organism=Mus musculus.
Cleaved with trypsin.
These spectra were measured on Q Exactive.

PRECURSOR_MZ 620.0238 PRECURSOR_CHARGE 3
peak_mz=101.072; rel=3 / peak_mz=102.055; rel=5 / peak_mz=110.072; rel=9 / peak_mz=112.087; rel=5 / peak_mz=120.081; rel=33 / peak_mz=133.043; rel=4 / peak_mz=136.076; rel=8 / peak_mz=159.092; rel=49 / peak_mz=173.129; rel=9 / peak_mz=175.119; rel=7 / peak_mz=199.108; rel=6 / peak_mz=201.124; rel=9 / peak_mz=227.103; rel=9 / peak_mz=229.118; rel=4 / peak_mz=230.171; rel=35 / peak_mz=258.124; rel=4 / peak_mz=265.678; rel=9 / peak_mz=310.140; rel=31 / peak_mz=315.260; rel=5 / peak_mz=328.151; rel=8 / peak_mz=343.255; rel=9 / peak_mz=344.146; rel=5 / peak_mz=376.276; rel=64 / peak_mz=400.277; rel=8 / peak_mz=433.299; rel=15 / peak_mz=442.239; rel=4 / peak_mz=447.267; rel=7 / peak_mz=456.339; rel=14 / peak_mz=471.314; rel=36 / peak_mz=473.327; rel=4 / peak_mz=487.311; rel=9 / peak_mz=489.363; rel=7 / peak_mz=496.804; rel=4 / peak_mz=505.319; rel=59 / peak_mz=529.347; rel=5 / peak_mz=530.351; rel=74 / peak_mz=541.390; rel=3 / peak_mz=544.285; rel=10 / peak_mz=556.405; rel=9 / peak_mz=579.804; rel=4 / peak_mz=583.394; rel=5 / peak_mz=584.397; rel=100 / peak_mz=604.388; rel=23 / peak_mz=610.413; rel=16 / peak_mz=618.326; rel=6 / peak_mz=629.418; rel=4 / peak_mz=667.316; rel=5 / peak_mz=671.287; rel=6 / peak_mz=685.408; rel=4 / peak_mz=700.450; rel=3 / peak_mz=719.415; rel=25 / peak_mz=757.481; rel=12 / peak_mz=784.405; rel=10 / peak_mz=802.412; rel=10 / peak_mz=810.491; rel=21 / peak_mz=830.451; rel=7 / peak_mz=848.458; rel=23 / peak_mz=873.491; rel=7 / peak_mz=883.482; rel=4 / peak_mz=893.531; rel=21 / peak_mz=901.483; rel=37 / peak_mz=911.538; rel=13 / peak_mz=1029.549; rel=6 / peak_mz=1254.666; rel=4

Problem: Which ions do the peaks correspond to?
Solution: b4 at 584.397, y1 at 376.276, y2 at 505.319, b3 at 471.314, cleaved tag at 230.171, int(PET-H2O) at 310.140, y4 at 719.415, y5 at 848.458, y3 at 604.388, b6 at 810.491, b7-H2O at 893.531, b7 at 911.538, int(PE) at 227.103, int(TV) at 201.124, a4 at 556.405, int(TV-CO) at 173.129, y2-H2O at 487.311, int(PET) at 328.151, b2 at 400.277, y5-H2O at 830.451, int(PETVED) at 671.287, int(PE-CO) at 199.108, E immonium at 102.055, int(VED) at 344.146, int(VE) at 229.118

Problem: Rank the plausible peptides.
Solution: [TMT6plex]-GIALPETVEDVEK[TMT6plex]
Conf.: firm

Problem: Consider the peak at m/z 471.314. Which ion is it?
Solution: The ion at m/z 471.314 is b3, corresponding to the first 3 residues (GIA), charge 1+.